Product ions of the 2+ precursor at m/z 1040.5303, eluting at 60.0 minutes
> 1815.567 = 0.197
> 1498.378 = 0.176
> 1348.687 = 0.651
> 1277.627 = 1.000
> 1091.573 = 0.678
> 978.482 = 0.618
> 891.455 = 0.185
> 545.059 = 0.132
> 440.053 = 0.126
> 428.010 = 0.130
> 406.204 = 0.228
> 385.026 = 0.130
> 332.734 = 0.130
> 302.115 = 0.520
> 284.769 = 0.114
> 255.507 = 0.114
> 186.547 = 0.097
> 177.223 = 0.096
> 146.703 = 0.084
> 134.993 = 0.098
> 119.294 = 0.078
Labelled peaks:
| m/z | ion |
|---|---|
| 406.204 | y4 |
| 891.455 | y9 |
| 978.482 | y10 +S |
| 1091.573 | y11 +L |
| 1348.687 | y13 +AW |
| 302.115 | b2 +DW |
First choice: DWIFAVAWLSDTVAVSGSR
Confidence: 90%
Calculated mass: 2079.0425 Da
Bonds covered: 6 of 18
Residues the ladder does not order: D1-W2, I3-V6, A7-W8, D11-V15, S16-R19

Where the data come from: Organism(s): Homo sapiens. Digested with trypsin. Acquired with HCD fragmentation.